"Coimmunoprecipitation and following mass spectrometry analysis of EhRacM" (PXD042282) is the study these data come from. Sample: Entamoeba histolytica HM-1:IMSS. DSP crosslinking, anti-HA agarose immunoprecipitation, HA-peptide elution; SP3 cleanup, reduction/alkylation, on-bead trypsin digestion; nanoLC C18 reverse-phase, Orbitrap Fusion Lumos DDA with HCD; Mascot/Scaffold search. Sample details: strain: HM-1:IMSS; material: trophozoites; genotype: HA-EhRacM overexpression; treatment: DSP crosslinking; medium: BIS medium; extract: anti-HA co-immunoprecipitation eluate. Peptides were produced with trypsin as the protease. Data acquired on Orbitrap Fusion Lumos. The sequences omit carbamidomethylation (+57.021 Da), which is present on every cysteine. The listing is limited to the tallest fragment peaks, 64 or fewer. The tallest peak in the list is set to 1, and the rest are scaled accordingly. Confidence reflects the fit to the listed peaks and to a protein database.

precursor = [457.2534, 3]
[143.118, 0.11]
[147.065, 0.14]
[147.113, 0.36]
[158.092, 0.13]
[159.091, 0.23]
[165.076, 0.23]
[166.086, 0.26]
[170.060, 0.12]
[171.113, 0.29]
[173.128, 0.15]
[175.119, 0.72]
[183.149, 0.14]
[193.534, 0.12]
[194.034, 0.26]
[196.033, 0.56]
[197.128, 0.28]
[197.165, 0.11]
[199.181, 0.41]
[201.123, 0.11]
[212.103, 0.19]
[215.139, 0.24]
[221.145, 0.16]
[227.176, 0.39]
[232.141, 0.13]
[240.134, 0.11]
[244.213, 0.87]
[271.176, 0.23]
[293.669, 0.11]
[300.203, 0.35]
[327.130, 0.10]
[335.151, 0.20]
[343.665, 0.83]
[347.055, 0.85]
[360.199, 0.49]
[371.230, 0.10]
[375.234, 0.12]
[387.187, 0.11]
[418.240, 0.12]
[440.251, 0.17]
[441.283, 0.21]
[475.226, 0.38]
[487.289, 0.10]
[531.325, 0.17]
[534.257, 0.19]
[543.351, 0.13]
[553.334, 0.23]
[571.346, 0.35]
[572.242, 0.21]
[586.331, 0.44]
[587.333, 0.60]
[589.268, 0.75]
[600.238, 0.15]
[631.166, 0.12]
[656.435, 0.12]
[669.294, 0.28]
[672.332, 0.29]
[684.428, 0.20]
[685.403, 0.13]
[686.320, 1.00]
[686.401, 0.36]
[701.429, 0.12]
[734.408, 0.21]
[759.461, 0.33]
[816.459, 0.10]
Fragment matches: 175.119 -> y1, 232.141 -> y2, 360.199 -> y3, 475.226 -> y4, 589.268 -> y5, 686.320 -> y6, 343.665 -> y6^2, 371.230 -> b3, 571.346 -> b5, 684.428 -> b6, 158.092 -> y1-NH3, 572.242 -> y5-NH3, 669.294 -> y6-NH3, 335.151 -> y6-NH3^2, 553.334 -> b5-H2O, 543.351 -> a5, 656.435 -> a6, 327.130 -> int PND
Proposed peptide: KIEISLPNDQGR (almost certain)
Modified residues: none
Elemental formula: C58H100N18O20
Monoisotopic mass: 1368.7361 Da
Precursor error: +1.6 ppm
Explained intensity: 36%
Cleavages seen: 8 of 11
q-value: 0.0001
Precursor neutral mass: 1368.738 Da